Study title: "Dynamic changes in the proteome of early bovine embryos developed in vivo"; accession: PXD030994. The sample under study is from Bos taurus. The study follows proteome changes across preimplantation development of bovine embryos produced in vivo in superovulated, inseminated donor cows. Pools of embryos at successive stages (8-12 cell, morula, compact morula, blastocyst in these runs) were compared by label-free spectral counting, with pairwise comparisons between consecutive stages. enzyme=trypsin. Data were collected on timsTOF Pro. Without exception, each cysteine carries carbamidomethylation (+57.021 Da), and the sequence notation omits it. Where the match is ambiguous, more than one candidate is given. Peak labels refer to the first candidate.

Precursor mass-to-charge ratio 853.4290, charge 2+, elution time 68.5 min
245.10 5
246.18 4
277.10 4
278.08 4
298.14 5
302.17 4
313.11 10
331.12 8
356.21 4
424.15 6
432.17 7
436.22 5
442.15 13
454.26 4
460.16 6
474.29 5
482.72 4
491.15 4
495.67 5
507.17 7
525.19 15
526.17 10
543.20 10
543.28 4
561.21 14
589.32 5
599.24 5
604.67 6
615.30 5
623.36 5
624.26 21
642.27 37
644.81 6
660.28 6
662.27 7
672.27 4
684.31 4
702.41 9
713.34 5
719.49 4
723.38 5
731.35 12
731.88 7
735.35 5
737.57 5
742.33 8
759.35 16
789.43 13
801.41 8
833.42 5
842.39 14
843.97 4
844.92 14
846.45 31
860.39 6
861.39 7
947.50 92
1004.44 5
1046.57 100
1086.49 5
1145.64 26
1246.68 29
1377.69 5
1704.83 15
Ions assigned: y2 = 246.18, b3-H2O = 313.11, b3 = 331.12, a4 = 432.17, b4-H2O = 442.15, b4 = 460.16, y4 = 474.29, b5-H2O = 543.20, b5 = 561.21, y5 = 589.32, b6-H2O = 642.27, b6 = 660.28, y6 = 702.41, y14-NH3 2+ = 723.38, a7 = 731.35, y14 2+ = 731.88, b7-NH3 = 742.33, b7 = 759.35, y7 = 789.43, b8-H2O = 842.39, prec-NH3 2+ = 844.92, y8 = 846.45, b8 = 860.39, y9 = 947.50, b10 = 1004.44, y10 = 1046.57, y11 = 1145.64, y12 = 1246.68
Possible sequences: {"ENSETVVTGSLDDLVK": 0.99}
Chemical formula: C71H120N18O30
Matched intensity: 70%
Bonds covered: 12 of 15
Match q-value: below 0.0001
Protein match: Superkiller complex protein 8 (SKIC8, Q32LN7)
Organism: Bos taurus
Measured neutral mass: 1704.843 Da
Order not shown by the fragments: E1-N2, D13-L14, V15-K16